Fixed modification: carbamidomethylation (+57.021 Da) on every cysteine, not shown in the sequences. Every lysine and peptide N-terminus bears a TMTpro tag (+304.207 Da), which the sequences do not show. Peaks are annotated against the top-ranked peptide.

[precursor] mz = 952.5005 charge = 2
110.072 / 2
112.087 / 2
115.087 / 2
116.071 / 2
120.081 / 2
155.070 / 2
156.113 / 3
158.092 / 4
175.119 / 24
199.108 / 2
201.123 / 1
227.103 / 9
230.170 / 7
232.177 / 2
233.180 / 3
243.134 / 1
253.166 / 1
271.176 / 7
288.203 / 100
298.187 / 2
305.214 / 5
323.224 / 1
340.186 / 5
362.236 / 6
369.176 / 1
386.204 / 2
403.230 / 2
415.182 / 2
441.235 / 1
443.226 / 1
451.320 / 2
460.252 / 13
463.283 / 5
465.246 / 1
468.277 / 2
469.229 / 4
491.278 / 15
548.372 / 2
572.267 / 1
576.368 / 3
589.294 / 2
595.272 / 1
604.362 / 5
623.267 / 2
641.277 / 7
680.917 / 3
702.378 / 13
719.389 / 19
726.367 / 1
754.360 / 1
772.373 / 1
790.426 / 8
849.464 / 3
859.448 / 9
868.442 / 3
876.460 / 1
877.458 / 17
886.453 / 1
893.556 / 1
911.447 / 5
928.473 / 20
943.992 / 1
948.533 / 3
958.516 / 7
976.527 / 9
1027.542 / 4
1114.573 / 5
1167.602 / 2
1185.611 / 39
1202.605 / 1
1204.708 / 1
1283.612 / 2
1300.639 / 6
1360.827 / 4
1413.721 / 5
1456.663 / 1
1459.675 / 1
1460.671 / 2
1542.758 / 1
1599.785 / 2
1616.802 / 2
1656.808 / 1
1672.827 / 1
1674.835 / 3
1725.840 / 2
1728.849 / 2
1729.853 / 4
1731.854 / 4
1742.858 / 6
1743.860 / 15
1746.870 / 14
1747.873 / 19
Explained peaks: 175.119 = y1+ +R, 288.203 = y2+ +L, 403.230 = y3+ +D, 460.252 = y4+ +G, 589.294 = y5+ +E, 702.378 = y6+ +L, 928.473 = y8+ +PE, 1027.542 = y9+ +V, 1114.573 = y10+ +S, 1185.611 = y11+ +A, 1300.639 = y12+ +D, 1413.721 = y13+ +I, 1542.758 = y14+ +E, 362.236 = b1+ +G, 491.278 = b2+ +E, 604.362 = b3+ +I, 719.389 = b4+ +D, 790.426 = b5+ +A, 877.458 = b6+ +S, 976.527 = b7+ +V, 1616.802 = b13+, 158.092 = y1-NH3+, 271.176 = y2-NH3+, 386.204 = y3-NH3+, 443.226 = y4-NH3+, 572.267 = y5-NH3+, 911.447 = y8-NH3+, 1167.602 = y11-H2O+, 1283.612 = y12-NH3+, 859.448 = b6-H2O+, 958.516 = b7-H2O+, 463.283 = a2+, 576.368 = a3+, 849.464 = a6+, 948.533 = a7+, 943.992 = precursor-NH3++, 199.108 = int PE-CO, 227.103 = int PE, 243.134 = int EI, 340.186 = int PEL, 415.182 = int LEGD, 469.229 = int PELE, 641.277 = int PELEGD, 112.087 = immonium R-NH3, 305.214 = tag ion
Proposed peptide: GEIDASVPELEGDLR [firm]
Chemical formula: C75[13C]7H135N19[15N]2O30; Precursor mass error: +0.3 ppm; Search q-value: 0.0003; Taxon: Homo sapiens; Stretches of unproven order: P8-E9

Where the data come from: The sample material stems from Homo sapiens. The sample: strain: PC3; fraction: 18. Enzyme: trypsin. Acquisition details: instrument Q Exactive, fragmentation HCD.